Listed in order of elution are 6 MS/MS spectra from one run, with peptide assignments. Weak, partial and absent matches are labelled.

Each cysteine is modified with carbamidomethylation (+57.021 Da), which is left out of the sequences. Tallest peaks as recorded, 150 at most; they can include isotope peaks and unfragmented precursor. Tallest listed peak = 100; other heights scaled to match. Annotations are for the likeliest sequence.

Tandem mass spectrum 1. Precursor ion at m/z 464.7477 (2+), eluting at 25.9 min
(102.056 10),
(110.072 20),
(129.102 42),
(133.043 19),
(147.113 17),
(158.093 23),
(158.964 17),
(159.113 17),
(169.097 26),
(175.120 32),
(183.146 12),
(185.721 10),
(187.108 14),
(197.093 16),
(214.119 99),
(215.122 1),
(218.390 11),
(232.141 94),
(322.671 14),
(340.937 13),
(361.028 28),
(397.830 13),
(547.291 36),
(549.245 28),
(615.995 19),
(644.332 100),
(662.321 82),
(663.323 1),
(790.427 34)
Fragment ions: y(1)+ +R at 175.120, y(2)+ +G at 232.141, y(5)+ +LSD at 547.291, y(6)+ +P at 644.332, y(6)++ at 322.671, b(2)+ +VN at 214.119, y(1)-NH3+ at 158.093, b(2)-NH3+ at 197.093, AP internal at 169.097, b(2)+ 13C at 215.122
Suggested sequence: VNAPLSDGR (0.85)
Modifications: none
Calculated monoisotopic mass: 927.4774 Da

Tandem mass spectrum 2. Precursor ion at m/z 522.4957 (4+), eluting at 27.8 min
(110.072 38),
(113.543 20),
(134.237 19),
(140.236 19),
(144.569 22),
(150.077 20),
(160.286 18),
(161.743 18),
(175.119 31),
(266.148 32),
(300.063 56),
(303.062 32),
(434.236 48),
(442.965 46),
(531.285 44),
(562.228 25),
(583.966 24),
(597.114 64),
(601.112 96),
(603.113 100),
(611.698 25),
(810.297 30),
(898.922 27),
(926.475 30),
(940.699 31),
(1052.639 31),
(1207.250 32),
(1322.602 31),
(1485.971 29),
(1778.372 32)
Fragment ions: y(1)+ +R at 175.119, y(4)+ +STA at 434.236, y(5)+ +P at 531.285, y(5)++ at 266.148, b(10)-H2O++ at 562.228, immonium H at 110.072
Suggested sequence: SSSDHHFNQTIGSASPSTAR (0.60)

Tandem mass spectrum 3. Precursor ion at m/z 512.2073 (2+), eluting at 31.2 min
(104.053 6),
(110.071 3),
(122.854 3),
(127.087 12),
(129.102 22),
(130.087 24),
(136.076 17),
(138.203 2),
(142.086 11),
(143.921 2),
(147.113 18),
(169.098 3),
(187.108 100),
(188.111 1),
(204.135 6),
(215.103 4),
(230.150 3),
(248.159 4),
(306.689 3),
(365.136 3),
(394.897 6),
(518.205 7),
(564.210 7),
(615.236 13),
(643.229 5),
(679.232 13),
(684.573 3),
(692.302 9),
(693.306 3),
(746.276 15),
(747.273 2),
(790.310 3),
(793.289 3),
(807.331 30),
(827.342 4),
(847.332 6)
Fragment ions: -
Suggested sequence: no confident match

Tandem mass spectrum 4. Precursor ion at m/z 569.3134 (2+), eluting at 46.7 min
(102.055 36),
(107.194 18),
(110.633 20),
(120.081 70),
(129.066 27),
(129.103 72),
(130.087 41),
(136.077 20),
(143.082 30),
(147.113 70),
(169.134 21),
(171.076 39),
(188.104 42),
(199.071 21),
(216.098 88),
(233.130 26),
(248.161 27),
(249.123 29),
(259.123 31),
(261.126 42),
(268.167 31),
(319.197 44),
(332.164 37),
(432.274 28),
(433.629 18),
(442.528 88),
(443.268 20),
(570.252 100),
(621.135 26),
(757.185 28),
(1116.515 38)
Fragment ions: y(1)+ +K at 147.113, y(2)+ +T at 248.161, y(3)+ +A at 319.197, y(4)+ +I at 432.274, b(2)+ +NT at 216.098, y(1)-H2O+ at 129.103, y(1)-NH3+ at 130.087, b(2)-NH3+ at 199.071, a(2)+ at 188.104, immonium E at 102.055, immonium F at 120.081
Suggested sequence: NTELTFIATK (0.85)
Modifications: none
Calculated monoisotopic mass: 1136.6077 Da

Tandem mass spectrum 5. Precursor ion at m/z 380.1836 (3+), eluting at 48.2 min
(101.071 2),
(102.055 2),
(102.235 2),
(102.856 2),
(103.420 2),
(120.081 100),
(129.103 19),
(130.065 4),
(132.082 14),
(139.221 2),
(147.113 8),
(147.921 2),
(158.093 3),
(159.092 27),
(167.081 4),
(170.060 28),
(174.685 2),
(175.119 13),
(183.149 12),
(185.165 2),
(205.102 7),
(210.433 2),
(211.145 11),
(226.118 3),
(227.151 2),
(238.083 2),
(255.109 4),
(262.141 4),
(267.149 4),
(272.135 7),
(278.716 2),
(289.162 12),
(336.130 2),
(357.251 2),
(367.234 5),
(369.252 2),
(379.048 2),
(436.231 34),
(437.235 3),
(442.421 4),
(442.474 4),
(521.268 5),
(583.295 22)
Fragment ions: -
Suggested sequence: not identified

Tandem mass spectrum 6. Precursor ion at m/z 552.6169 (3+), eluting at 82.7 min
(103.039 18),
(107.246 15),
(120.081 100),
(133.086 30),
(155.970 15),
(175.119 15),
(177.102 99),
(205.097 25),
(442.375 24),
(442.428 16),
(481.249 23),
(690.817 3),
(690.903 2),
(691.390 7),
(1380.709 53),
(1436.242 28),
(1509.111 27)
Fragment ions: -
Suggested sequence: unassigned

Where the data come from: Recorded for this sample: material: cell pellet. The sample was digested using trypsin. Instrument: Q Exactive.